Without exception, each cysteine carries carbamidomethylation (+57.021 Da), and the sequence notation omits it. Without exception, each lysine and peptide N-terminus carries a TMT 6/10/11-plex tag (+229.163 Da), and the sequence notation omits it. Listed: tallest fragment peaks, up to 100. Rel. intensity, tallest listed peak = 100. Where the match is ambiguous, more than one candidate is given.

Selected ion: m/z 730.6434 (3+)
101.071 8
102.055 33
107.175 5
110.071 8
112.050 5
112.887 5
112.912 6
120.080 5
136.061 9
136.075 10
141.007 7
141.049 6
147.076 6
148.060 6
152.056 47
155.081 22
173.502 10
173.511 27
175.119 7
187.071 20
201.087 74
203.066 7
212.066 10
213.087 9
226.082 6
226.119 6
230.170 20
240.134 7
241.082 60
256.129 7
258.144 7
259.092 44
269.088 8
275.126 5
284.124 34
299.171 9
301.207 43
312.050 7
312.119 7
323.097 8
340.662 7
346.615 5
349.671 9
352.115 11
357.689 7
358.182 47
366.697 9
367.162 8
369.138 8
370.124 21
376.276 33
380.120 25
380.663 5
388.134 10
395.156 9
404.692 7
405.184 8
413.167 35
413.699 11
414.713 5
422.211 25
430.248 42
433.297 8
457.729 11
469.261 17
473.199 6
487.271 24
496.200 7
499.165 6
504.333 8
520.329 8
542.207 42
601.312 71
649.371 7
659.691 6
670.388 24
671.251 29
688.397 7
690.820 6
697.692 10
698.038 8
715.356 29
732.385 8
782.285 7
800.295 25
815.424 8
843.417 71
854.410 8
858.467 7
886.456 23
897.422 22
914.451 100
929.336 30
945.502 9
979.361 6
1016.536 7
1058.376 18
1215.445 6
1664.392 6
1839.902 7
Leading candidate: AEGNNQAPGEEEEEEEEA (90%)
PTMs: only the fixed ones
Formula: C84[13C]4H133N22[15N]O42
Mass error: +0.0 ppm
Explained intensity: 45%
Protein's organism: Homo sapiens
Observed mass: 2188.908 Da
Stretches of unproven order: P8-A18
Fragment annotation: b7 at 914.451, y2-H2O at 201.087, b4 at 601.312, b6 at 843.417, b1 at 301.207, b2 at 430.248, int(PGEEE) at 542.207, int(PGEE) at 413.167, int(PGE) at 284.124, imm. E at 102.055, int(PGEEEE) at 671.251, b5 at 715.356, b3 at 487.271, a7 at 886.456, b7-NH3 at 897.422, int(EEE-H2O) at 370.124, intact tag at 230.170, b3-H2O at 469.261, int(EEE) at 388.134, a6 at 815.424, imm. Q at 101.071, int(APG) at 226.119

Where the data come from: The sample was sourced from Homo sapiens. Phosphoproteomic comparison of non-functioning pituitary neuroendocrine tumours grouped as non-invasive/non-recurrent, invasive and recurrent, aiming to find phosphorylation markers of recurrence after surgery. Tumour lysates were pooled per subgroup, TMT 4-plex labelled, combined, fractionated into 12 fractions and each fraction run in duplicate. Recorded for this sample: material: pituitary tumour tissue; clinical group: non-functioning pituitary tumour; extract: TiO2 phosphopeptide enrichment; tmt channels: non-invasive/non-recurrent (126), invasive (127, 129), recurrent (130); fraction: bRPLC fraction 6. Enzymatic digestion was performed using trypsin. Peptides were fragmented with HCD and the spectra were recorded on LTQ Orbitrap.